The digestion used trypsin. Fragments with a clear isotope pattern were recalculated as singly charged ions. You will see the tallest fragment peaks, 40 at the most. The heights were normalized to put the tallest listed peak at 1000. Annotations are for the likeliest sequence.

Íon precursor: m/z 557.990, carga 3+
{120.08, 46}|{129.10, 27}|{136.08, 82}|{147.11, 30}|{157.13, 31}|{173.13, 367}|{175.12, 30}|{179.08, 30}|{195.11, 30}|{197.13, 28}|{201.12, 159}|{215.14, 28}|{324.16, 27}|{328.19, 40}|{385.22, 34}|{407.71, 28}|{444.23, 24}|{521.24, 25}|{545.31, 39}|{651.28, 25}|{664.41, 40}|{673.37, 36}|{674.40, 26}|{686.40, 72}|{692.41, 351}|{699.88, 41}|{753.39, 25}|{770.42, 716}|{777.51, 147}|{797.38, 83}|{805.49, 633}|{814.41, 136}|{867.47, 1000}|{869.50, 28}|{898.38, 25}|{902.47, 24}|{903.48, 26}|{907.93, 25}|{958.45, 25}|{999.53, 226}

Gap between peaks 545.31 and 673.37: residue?
Spacing 128.06 -> glutamine (Q), residue mass 128.06.

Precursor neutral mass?
Computed: 1670.948 Da. Method: (m/z − 1.00728) × 3.

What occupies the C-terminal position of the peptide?
Arginine (R).

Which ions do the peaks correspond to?
- y1, 175.12
- int PP, 195.11
- a2, 201.12
- b3, 385.22
- y4, 545.31
- a6, 664.41
- y5, 673.37
- b6-H2O, 674.40
- b6, 692.41
- y6-NH3, 753.39
- y6, 770.42
- b7, 805.49
- y7, 867.47

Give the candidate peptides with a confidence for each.
EVRPPLLPPQLQER
Estimated confidence: 0.99

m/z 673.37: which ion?
m/z 673.37 is assigned as y5, that is, the last 5 residues (QLQER), charge 1+.

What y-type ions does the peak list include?
y1, y4, y5, y6 and y7.

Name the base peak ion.
m/z 867.47 corresponds to y7, i.e. the last 7 residues (PPQLQER), charge 1+.

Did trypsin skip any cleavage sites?
Count: 0.